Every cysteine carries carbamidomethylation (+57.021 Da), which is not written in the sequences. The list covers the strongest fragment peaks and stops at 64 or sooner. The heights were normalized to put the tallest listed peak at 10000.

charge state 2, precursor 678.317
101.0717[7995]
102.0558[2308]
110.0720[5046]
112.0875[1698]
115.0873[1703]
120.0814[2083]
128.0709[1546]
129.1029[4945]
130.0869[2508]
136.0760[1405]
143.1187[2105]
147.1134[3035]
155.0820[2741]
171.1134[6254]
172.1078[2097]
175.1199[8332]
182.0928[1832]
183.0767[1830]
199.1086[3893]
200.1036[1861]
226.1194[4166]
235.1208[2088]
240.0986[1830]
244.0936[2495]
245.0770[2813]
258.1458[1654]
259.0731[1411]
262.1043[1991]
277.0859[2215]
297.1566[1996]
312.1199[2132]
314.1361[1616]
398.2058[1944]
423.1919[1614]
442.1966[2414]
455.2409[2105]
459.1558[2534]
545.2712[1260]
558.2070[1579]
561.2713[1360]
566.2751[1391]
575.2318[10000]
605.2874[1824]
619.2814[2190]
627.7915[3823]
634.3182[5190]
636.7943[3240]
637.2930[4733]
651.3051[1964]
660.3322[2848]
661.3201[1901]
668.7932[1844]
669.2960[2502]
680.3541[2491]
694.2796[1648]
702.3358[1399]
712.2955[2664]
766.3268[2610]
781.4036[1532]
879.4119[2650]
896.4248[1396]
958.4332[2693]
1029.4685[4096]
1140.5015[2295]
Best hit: TPQAFVHPSEQD
Estimated probability: 0.99
Chemical formula: C59H86N16O21; Theoretical neutral mass: 1354.6153 Da; Matched intensity: 46%; Bonds covered: 8 of 11; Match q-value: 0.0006; Neutral mass: 1354.619 Da; Residues whose order the peaks leave open: P8-E10, Q11-D12
Fragment ions:
* 101.0717 = imm. Q
* 102.0558 = imm. E
* 110.0720 = imm. H
* 120.0814 = imm. F
* 171.1134 = a2
* 199.1086 = b2
* 244.0936 = y2-H2O
* 245.0770 = y2-NH3
* 262.1043 = y2
* 297.1566 = int(PQA)
* 314.1361 = int(PSE)
* 398.2058 = b4
* 442.1966 = int(PSEQ)
* 455.2409 = int(AFVH)
* 545.2712 = b5
* 558.2070 = y5-NH3
* 575.2318 = y5
* 619.2814 = y11-NH3++
* 627.7915 = y11++
* 680.3541 = int(PQAFVH)
* 694.2796 = y6-H2O
* 712.2955 = y6
* 781.4036 = b7
* 958.4332 = y8
* 1029.4685 = y9
* 1140.5015 = y10-NH3

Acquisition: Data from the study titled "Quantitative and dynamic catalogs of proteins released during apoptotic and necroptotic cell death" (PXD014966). Organism(s): Homo sapiens. The study maps proteins released by human myeloid cells undergoing TNF-induced apoptosis or necroptosis using label-free proteomics in time-course experiments. These runs are total proteomes of cells treated with vehicle, a caspase inhibitor, or TNF plus a SMAC mimetic for 1 to 7 hours. Sample details: time: 7 h; method: label-free. The digesting enzyme was trypsin. Fragmentation technique: HCD.